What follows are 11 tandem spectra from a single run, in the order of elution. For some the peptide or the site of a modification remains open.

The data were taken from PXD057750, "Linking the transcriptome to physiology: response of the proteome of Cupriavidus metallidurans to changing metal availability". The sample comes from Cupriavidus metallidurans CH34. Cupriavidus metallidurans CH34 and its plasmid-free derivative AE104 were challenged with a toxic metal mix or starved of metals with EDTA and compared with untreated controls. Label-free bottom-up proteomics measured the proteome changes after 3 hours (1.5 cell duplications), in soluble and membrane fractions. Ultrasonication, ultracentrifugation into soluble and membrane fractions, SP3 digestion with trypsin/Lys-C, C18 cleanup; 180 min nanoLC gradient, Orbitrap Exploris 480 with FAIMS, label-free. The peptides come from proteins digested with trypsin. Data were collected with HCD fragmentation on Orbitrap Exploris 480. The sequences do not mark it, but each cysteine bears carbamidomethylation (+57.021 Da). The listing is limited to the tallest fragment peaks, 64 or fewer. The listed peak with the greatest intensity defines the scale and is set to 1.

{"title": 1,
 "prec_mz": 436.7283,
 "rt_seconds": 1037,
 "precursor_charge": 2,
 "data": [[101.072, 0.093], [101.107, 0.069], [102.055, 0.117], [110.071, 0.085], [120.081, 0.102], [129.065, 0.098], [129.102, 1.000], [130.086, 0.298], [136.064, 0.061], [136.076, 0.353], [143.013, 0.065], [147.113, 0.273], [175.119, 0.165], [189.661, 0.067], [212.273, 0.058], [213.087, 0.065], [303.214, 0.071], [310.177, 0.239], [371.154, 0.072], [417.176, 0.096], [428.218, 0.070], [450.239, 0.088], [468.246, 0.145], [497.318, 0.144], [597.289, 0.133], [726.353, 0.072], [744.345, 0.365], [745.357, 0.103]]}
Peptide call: KFEGTYK
Match confidence: 0.95
Modified residues: none; Elemental formula: C41H61N9O12; Monoisotopic mass: 871.4440 Da; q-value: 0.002; Organism: Cupriavidus metallidurans; Residues whose order the peaks leave open: K1-F2, G4-T5
Annotated peaks: y1 (147.113), y2 (310.177), y4 (468.246), y5 (597.289), b6 (726.353), y1-H2O (129.102), y1-NH3 (130.086), y4-H2O (450.239), a1 (101.107), precursor-NH3++ (428.218), imm(E) (102.055), imm(F) (120.081), imm(Y) (136.076)

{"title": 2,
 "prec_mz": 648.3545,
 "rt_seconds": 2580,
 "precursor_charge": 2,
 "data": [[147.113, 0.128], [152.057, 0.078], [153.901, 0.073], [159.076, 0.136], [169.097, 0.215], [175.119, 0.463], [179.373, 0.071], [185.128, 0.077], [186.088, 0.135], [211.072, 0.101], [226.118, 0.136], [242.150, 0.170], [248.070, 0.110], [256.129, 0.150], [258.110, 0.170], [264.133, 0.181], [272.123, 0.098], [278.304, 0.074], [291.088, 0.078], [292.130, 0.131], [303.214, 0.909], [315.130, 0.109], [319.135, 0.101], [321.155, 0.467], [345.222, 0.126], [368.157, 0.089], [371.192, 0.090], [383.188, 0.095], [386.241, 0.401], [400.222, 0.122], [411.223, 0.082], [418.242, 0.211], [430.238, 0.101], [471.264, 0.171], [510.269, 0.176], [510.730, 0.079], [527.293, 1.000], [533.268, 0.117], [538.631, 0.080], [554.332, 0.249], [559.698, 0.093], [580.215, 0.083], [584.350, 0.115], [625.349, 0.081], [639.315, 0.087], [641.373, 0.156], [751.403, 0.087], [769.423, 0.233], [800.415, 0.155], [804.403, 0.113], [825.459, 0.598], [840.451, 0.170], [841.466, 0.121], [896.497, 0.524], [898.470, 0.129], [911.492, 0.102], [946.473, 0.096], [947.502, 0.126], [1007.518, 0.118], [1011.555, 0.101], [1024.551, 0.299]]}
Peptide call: SAIQAGQLPPGTR
Match confidence: 0.85
Competing matches: something else (0.15)
Modified residues: none; Elemental formula: C55H94N18O18; Monoisotopic mass: 1294.6993 Da; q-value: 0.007; Organism: Cupriavidus metallidurans; Residues whose order the peaks leave open: S1-A2, G6-L8, P10-T12
Annotated peaks: y1 (175.119), y4 (430.238), y5 (527.293), y8 (825.459), y9 (896.497), y10 (1024.551), b2 (159.076), b4 (400.222), b5 (471.264), b8 (769.423), y10-NH3 (1007.518), b4-NH3 (383.188), b6-H2O (510.269), b7-NH3 (639.315), b8-H2O (751.403), internal PGT (256.129)

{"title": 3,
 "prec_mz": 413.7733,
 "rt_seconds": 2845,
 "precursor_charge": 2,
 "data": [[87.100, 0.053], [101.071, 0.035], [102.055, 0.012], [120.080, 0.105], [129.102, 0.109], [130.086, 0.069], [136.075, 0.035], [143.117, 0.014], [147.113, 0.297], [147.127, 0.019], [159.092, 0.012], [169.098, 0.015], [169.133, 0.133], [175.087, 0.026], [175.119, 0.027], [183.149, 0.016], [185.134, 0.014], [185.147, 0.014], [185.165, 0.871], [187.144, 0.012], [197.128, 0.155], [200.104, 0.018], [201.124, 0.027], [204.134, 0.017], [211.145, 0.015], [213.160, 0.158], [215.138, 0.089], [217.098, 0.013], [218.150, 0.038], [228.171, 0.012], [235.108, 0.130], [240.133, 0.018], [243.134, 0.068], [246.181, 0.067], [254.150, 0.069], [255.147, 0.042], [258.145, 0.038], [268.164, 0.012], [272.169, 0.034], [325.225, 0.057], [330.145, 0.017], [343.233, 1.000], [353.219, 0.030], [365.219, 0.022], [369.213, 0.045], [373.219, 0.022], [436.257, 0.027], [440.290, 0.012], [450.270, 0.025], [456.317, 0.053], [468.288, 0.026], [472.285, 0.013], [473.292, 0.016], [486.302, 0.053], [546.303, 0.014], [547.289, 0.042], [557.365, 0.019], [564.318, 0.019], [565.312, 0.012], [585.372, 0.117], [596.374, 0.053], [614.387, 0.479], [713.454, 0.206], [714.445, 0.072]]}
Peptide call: IVGTIPVK
Match confidence: 0.99
Modified residues: none; Elemental formula: C39H71N9O10; Monoisotopic mass: 825.5324 Da; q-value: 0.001; Organism: Cupriavidus metallidurans; Residues whose order the peaks leave open: none
Annotated peaks: y1 (147.113), y2 (246.181), y3 (343.233), y4 (456.317), y5 (557.365), y6 (614.387), y7 (713.454), b2 (213.160), y1-H2O (129.102), y1-NH3 (130.086), y2-H2O (228.171), y3-H2O (325.225), y6-H2O (596.374), b4-H2O (353.219), a2 (185.165), internal PV-CO (169.133), internal IP-CO (183.149), internal TI-CO (187.144), internal PV (197.128), internal IP (211.145), internal TI (215.138), internal VGT-H2O (240.133), internal VGT (258.145), internal GTIP (369.213)

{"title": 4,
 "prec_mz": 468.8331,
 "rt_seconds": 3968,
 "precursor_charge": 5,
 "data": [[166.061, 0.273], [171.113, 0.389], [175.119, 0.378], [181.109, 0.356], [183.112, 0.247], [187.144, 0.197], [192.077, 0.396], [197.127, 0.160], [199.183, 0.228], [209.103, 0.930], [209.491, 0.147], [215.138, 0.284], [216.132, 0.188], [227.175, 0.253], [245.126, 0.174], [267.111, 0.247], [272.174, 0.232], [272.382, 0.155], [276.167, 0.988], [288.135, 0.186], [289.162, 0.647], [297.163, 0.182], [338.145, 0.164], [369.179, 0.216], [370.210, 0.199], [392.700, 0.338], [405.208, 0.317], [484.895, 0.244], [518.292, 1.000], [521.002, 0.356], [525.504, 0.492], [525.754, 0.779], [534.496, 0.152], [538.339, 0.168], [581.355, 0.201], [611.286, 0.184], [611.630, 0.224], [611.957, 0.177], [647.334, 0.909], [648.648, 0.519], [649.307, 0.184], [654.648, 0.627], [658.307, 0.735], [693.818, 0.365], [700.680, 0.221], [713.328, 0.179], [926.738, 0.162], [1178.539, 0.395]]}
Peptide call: AVAHELGRPFFDTDHEIETR
Match confidence: 0.90
Modified residues: none; Elemental formula: C103H154N30O33; Monoisotopic mass: 2339.1295 Da; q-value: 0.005; Organism: Cupriavidus metallidurans; Residues whose order the peaks leave open: A1-V2, A3-H4, L6-D14
Annotated peaks: y1 (175.119), y2 (276.167), y3 (405.208), y4 (518.292), y5 (647.334), y6++ (392.700), y15+++ (611.630), y16+++ (654.648), b2 (171.113), internal AHE (338.145)

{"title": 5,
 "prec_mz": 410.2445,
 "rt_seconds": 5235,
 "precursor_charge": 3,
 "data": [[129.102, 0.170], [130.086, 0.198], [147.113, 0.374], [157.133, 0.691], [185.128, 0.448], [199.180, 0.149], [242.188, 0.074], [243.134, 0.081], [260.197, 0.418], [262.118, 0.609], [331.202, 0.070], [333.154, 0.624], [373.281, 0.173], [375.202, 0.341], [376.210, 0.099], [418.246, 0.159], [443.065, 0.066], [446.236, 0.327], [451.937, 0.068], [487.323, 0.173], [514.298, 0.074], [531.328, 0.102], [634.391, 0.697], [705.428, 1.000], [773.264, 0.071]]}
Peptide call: none found

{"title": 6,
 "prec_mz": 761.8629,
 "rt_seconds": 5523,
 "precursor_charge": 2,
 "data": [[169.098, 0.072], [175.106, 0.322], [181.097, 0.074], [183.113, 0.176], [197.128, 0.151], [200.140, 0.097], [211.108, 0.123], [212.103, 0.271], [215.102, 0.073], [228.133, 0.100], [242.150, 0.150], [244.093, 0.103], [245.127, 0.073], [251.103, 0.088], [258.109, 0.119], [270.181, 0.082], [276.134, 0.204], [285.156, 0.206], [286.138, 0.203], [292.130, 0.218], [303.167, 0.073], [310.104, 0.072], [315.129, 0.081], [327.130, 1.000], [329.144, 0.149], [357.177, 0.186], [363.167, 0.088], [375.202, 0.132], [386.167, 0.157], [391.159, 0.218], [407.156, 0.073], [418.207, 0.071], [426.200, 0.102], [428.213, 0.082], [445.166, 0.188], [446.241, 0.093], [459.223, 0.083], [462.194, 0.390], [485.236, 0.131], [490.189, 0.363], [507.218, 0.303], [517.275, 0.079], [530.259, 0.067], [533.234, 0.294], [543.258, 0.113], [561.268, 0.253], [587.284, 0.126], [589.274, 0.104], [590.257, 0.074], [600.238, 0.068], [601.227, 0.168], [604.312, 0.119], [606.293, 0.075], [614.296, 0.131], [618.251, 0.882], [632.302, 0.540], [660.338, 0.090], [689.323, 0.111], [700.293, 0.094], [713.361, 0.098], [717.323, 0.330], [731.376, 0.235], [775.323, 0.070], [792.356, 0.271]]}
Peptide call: FSSVAGERGAADAER
Match confidence: 0.30
Competing matches: something else (0.70)
Annotated peaks: y3 (375.202), y5 (561.268), y6 (632.302), y7 (689.323), y5-H2O (543.258), y6-H2O (614.296)

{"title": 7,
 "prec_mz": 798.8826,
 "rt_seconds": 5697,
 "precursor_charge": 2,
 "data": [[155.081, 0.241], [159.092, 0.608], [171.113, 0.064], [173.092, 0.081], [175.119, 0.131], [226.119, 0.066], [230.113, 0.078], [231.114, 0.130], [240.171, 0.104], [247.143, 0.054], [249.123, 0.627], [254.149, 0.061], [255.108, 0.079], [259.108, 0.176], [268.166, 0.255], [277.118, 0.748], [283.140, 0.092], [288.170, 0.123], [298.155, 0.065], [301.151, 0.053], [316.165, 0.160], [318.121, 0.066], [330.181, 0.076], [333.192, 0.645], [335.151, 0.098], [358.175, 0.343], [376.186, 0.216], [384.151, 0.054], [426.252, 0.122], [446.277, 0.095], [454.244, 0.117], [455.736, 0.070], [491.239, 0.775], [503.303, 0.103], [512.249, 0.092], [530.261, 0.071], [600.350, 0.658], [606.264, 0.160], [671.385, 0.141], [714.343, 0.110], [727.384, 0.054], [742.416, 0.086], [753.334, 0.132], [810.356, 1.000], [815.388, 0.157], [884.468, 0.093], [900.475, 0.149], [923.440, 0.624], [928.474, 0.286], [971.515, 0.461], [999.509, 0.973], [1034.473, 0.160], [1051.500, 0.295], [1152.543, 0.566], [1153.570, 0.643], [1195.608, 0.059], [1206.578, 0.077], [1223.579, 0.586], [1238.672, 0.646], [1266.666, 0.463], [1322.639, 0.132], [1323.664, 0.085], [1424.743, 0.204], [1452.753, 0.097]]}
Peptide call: no peptide assigned

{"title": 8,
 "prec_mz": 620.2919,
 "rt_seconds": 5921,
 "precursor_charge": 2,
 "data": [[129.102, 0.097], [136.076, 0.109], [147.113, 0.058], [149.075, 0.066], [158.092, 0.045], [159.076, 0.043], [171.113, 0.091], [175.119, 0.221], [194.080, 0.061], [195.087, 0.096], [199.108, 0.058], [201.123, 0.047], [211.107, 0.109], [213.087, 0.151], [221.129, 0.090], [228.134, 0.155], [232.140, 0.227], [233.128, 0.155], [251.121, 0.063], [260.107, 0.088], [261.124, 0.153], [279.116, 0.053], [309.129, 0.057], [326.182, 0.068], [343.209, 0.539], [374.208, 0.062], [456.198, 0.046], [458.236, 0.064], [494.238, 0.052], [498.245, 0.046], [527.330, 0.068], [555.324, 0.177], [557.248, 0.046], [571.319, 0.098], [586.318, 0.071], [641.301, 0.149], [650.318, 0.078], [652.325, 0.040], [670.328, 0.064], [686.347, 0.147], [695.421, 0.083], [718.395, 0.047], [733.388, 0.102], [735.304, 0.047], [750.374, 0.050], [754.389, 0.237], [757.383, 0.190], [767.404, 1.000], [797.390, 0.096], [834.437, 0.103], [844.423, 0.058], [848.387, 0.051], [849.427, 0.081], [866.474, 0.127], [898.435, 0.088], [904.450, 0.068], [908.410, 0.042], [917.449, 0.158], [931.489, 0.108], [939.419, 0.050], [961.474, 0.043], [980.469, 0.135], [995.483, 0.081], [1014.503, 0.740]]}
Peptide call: MQMMVEMLAR
Match confidence: 0.55
Competing matches: something else (0.45)
Annotated peaks: y1 (175.119), y6 (718.395), y7 (849.427), y8 (980.469), b2 (260.107), y1-NH3 (158.092)

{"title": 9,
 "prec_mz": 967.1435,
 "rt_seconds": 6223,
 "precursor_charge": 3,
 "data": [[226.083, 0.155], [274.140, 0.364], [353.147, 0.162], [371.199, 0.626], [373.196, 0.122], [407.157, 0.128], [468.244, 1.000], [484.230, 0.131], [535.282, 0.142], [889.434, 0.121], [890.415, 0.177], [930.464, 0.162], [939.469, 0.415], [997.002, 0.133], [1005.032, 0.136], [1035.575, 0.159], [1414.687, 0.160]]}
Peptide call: unassigned

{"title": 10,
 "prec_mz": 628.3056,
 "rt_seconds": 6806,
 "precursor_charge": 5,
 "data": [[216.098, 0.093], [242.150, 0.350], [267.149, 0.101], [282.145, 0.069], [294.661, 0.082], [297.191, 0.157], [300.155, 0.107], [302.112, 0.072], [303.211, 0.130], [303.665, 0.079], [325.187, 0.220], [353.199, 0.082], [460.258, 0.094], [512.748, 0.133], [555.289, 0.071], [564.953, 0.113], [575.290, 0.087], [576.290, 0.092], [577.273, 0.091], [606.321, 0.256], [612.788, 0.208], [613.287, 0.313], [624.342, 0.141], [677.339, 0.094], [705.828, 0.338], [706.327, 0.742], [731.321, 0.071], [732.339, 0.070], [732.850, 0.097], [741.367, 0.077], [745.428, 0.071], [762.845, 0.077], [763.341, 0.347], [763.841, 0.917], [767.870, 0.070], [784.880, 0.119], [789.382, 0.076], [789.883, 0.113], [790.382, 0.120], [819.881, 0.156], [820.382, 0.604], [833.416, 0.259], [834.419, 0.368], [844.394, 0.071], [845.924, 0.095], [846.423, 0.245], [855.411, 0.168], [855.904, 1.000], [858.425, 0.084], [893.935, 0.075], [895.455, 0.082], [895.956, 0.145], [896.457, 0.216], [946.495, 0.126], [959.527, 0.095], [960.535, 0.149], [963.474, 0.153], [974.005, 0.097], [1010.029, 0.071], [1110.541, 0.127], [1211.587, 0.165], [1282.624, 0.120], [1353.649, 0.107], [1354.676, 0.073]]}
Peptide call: not identified

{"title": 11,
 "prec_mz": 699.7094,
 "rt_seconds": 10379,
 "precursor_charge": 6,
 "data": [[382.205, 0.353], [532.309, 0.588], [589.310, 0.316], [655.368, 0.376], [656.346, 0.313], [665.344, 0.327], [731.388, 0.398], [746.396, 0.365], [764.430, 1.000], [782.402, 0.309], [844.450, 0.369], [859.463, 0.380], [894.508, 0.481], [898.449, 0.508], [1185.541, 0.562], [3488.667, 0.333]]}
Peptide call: no peptide assigned